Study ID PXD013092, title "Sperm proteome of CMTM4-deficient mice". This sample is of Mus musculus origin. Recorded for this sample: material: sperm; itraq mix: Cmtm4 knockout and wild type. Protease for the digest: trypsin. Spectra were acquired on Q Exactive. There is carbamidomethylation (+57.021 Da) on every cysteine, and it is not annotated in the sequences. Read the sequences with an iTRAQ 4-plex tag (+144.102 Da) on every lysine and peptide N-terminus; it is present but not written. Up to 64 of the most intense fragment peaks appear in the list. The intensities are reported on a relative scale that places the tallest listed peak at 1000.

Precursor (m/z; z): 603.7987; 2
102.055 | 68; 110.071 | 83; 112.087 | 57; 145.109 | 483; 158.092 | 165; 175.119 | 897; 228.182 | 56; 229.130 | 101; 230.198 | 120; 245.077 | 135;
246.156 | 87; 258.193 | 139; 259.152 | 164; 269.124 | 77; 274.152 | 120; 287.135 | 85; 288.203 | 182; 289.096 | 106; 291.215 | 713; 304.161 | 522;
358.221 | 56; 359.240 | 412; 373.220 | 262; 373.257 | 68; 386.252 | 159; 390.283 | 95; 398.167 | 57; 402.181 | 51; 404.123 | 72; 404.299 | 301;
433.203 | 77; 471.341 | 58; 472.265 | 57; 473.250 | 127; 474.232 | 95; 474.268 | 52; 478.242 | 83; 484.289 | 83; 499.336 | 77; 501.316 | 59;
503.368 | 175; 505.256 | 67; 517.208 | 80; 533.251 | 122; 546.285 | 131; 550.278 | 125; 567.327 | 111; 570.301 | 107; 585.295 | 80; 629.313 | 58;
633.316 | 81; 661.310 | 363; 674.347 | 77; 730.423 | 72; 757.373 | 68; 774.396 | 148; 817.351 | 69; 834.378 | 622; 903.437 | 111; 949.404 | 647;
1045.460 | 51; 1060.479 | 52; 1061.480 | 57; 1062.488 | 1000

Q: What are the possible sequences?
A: LDCQLEER
Reliability: firm

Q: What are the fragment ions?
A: 102.055: imm E, 112.087: imm R-NH3, 145.109: whole tag, 158.092: y1-NH3, 175.119: y1, 230.198: a1, 258.193: b1, 287.135: y2-NH3, 289.096: internal CQ, 304.161: y2, 373.220: b2, 402.181: internal CQL, 404.123: internal DCQ, 433.203: y3, 505.256: a3, 517.208: internal DCQL, 533.251: b3, 546.285: y4, 633.316: a4, 661.310: b4, 674.347: y5, 757.373: b5-NH3, 774.396: b5, 817.351: y6-NH3, 834.378: y6, 903.437: b6, 949.404: y7